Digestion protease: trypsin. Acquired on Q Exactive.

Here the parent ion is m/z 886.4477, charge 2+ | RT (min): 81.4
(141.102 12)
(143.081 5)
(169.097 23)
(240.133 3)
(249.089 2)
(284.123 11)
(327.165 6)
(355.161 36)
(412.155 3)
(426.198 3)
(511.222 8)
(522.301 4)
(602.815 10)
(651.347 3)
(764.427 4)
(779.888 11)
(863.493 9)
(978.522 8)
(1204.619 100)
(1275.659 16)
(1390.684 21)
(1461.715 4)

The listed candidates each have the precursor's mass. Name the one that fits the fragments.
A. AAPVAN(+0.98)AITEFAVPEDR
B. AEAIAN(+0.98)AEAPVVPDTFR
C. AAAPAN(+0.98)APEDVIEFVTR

Answer: C (AAAPAN(+0.98)APEDVIEFVTR). How many b and y ions does each candidate match? 2 for A, 0 for B and 12 for C.

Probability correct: 99%
Ion assignments: {"522.301": "y4", "651.347": "y5", "764.427": "y6", "863.493": "y7", "978.522": "y8", "1204.619": "y10", "602.815": "y10++", "1275.659": "y11", "1390.684": "y12", "1461.715": "y13", "779.888": "y14++", "143.081": "b2", "141.102": "AP-CO internal", "169.097": "AP internal", "240.133": "AAP internal", "284.123": "PAN(+0.98) internal", "355.161": "APAN(+0.98) internal"}